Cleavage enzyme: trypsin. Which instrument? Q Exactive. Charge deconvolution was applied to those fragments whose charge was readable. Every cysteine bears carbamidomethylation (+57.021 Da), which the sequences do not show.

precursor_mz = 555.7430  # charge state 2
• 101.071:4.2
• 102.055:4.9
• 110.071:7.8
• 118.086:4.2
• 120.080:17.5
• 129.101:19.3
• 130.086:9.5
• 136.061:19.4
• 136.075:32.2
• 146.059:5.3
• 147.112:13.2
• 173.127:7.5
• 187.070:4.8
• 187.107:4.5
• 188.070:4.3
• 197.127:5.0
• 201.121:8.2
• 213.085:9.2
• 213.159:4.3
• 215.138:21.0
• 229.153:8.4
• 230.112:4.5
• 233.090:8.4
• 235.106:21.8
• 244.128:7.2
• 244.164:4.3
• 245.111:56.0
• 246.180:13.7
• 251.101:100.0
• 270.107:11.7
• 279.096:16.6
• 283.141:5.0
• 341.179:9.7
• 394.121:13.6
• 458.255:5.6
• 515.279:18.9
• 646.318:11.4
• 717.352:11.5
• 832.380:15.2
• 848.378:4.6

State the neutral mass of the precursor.
Computed: 1109.471 Da. Method: (m/z − 1.00728) × 2.

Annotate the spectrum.
147.11 is y1; 246.18 is y2; 458.26 is y4; 515.28 is y5; 646.32 is y6; 717.35 is y7; 832.38 is y8; 279.10 is b2; 394.12 is b3; 129.10 is y1-H2O; 130.09 is y1-NH3; 229.15 is y2-NH3; 251.10 is a2; 187.07 is int. DA; 213.09 is int. PD; 270.11 is int. GPD; 136.08 is imm Y

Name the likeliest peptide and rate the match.
- DYDAMGPDVK: 99%